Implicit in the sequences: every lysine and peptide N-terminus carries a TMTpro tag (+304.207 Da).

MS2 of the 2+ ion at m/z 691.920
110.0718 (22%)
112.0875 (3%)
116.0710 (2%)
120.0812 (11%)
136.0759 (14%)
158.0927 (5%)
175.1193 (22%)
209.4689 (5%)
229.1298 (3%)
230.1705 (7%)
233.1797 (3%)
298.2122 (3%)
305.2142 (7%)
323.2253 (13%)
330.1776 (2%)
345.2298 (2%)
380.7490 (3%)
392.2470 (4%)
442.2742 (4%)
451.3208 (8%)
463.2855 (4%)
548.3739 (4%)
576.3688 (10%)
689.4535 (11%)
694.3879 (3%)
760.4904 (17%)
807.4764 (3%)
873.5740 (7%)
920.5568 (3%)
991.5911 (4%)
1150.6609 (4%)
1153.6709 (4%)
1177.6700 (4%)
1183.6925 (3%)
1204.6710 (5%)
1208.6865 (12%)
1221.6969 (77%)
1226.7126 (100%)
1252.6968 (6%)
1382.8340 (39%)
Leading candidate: SALLALYTAR (confident, 99%)
Elemental formula: C57[13C]7H108N14[15N]2O17 | Calculated monoisotopic mass: 1381.8254 Da | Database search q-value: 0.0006 | Organism: Homo sapiens | Stretches of unproven order: Y7-A9
Peak labels: 112.0875 (imm. R-NH3), 136.0759 (imm. Y), 158.0927 (y1-NH3), 175.1193 (y1), 229.1298 (y2-NH3), 298.2122 (internal ALL), 305.2142 (intact tag), 330.1776 (y3-NH3), 392.2470 (b1), 463.2855 (b2), 548.3739 (a3), 576.3688 (b3), 689.4535 (b4), 694.3879 (y6), 760.4904 (b5), 807.4764 (y7), 873.5740 (b6), 920.5568 (y8), 991.5911 (y9), 1382.8340 (prec)

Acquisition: Sampled organism(s): Homo sapiens. Enzyme used for proteolysis: trypsin. The instrument used was Q Exactive HF-X. Peaks come from MaxQuant's processed lists, in which most multiply charged fragments are given as 1+.